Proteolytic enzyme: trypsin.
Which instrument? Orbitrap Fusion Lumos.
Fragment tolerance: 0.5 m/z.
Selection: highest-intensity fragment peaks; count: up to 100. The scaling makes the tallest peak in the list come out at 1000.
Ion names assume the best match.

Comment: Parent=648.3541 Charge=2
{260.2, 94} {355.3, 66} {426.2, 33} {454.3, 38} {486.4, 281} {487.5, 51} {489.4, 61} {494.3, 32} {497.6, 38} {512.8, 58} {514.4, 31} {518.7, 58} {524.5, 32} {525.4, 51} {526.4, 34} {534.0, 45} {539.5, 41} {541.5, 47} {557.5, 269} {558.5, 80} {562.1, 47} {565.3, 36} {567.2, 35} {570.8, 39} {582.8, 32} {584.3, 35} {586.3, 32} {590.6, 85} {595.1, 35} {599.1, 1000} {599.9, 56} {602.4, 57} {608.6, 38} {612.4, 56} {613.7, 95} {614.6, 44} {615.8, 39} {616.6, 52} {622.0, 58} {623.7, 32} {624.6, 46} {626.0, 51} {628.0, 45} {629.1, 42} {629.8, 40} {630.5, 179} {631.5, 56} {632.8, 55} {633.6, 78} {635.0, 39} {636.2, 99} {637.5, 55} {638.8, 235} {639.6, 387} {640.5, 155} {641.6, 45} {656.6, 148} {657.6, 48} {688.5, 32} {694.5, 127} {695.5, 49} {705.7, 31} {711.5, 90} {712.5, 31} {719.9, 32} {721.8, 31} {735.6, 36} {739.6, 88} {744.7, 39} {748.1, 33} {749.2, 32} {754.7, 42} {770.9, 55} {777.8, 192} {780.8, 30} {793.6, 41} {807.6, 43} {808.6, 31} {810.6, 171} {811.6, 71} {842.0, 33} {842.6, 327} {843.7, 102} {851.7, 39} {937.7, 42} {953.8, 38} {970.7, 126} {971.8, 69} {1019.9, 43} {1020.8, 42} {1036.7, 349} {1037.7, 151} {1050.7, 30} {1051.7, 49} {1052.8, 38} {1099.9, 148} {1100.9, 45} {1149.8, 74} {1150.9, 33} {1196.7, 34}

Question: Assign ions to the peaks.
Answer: 260.2 (y2), 486.4 (y4), 487.5 (y4 13C), 539.5 (y5-H2O), 557.5 (y5), 558.5 (y5 13C), 599.1 (y10²⁺), 639.6 (precursor-H2O²⁺), 656.6 (y6), 657.6 (y6 13C), 711.5 (a6), 739.6 (b6), 793.6 (b7-NH3), 810.6 (b7), 811.6 (b7 13C), 842.6 (y7), 843.7 (y7 13C), 970.7 (y8), 971.8 (y8 13C), 1036.7 (b9), 1037.7 (b9 13C), 1099.9 (y9), 1100.9 (y9 13C), 1149.8 (b10), 1150.9 (b10 13C)

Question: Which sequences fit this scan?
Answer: {"VPEQWVAPEIK": "99%"}